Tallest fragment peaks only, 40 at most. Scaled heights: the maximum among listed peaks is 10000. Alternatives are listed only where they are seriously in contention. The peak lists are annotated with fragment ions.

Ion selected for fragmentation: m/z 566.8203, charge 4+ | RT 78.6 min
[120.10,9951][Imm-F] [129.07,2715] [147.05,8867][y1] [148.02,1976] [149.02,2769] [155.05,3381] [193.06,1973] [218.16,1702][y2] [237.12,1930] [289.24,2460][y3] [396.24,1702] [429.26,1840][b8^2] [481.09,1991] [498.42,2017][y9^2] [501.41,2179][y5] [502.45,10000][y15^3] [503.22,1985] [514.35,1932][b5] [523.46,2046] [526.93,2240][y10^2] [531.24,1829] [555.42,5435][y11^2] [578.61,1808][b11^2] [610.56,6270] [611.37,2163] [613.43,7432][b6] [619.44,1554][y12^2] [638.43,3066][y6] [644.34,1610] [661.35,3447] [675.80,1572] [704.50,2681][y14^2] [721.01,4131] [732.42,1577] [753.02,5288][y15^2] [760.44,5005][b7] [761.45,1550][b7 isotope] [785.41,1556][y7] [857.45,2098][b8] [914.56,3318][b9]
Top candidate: KINSAVFPGLQGGPLM[Oxidation]HVIAAK (99%)
Chemical formula: C103H170N28O27S | Precursor error: +0.4 ppm | Matched intensity: 65% | Neutral mass: 2263.252 Da | Stretches of unproven order: K1-A5, P14-L15, V18-I19

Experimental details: The study covers Rhizobium sp. Leaf68 and Sphingomonas sp. Leaf257. Proteolysis was carried out with trypsin. Measured on Orbitrap Fusion (HCD). The fragment scans are low resolution (about ±0.5 m/z).